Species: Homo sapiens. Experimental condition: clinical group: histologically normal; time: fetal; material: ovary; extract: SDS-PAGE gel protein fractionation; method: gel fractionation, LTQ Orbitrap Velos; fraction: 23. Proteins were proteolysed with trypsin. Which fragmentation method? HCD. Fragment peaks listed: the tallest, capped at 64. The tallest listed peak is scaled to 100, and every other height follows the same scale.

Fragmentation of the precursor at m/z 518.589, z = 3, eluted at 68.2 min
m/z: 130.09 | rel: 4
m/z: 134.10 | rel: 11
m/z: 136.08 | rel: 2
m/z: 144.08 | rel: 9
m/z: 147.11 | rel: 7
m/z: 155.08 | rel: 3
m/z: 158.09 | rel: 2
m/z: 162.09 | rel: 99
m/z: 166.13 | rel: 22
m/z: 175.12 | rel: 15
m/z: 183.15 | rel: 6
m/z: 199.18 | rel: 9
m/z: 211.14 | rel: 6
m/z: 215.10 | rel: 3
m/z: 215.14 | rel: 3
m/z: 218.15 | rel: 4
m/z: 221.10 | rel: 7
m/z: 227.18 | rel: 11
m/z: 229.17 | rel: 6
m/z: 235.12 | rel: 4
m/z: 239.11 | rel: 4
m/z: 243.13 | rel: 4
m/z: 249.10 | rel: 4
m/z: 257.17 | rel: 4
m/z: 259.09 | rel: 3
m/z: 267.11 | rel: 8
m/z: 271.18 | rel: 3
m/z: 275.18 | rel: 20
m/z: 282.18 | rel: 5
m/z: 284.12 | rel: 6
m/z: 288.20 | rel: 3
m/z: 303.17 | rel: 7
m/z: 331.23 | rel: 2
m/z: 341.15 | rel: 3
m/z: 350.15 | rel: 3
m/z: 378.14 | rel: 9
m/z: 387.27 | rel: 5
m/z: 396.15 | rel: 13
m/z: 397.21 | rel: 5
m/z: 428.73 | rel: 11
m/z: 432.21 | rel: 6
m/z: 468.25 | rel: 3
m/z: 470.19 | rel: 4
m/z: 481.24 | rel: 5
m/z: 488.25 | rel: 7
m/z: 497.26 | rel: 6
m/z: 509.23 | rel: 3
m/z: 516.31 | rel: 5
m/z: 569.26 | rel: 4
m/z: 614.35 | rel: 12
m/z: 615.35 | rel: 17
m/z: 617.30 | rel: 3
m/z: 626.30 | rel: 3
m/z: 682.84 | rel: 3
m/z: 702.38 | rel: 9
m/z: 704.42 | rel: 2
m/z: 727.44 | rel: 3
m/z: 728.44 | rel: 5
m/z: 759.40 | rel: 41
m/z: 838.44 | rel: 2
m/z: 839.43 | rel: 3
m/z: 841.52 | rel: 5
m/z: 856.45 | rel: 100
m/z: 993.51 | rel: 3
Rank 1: (+42.01)-FLEEHPGGEEVLR, near certain, 99%
Formula: C69H104N18O23; Theoretical neutral mass: 1552.7522 Da; Species: Homo sapiens; Order taken from the database: G8-E9
Fragment matches: 175.12 (y1), 288.20 (y2), 387.27 (y3), 516.31 (y4), 702.38 (y6), 759.40 (y7), 856.45 (y8), 428.73 (y8^2+), 993.51 (y9), 497.26 (y9^2+), 626.30 (y11^2+), 682.84 (y12^2+), 303.17 (b2), 432.21 (b3), 158.09 (y1-17), 271.18 (y2-17), 838.44 (y8-18), 839.43 (y8-17), 488.25 (y9-18^2+), 617.30 (y11-18^2+), 162.09 (a1), 275.18 (a2), 155.08 (PG internal), 215.14 (LE-28 internal), 235.12 (HP internal), 239.11 (EH-28 internal), 243.13 (LE internal), 249.10 (EH-18 internal), 259.09 (EE internal), 267.11 (EH internal), 341.15 (PGGE internal), 378.14 (EEH-18 internal), 396.15 (EEH internal), 470.19 (PGGEE internal), 509.23 (LEEH internal), 569.26 (PGGEEV internal)